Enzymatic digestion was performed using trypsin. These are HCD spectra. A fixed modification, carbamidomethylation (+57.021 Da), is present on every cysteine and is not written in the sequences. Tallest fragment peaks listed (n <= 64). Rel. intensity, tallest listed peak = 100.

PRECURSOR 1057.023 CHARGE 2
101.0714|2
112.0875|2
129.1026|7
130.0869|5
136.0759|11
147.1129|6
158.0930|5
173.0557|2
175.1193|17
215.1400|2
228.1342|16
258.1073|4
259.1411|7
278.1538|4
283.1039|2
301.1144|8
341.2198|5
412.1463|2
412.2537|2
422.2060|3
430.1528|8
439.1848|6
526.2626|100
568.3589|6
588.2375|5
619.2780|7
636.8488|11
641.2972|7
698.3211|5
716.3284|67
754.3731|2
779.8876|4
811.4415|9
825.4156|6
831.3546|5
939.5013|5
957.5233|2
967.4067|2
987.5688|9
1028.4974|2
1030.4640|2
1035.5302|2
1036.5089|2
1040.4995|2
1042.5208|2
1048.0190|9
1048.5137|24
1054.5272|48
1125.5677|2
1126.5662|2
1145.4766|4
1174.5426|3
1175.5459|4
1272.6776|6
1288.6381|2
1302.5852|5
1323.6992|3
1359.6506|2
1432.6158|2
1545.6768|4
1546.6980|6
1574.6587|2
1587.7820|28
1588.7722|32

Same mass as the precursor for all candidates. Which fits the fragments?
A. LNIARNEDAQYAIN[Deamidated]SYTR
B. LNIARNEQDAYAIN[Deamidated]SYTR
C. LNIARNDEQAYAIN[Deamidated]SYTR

It is B, LNIARNEQDAYAIN[Deamidated]SYTR.

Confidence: very strong, 99%
Fragment matches:
101.0714	imm Q
112.0875	imm R-NH3
136.0759	imm Y
158.0930	y1-NH3
175.1193	y1
228.1342	b2
258.1073	internal EQ
259.1411	y2-NH3
341.2198	b3
412.2537	b4
422.2060	y3-NH3
526.2626	y4
568.3589	b5
641.2972	y5
716.3284	y12++
754.3731	y6
811.4415	b7
825.4156	y7
939.5013	b8
1036.5089	b9-H2O
1048.0190	precursor-H2O++
1048.5137	precursor-NH3++
1054.5272	b9
1125.5677	b10
1126.5662	b10 13C
1174.5426	y10
1288.6381	b11
1302.5852	y11
1359.6506	b12
1545.6768	y13
1587.7820	b14
1588.7722	b14 13C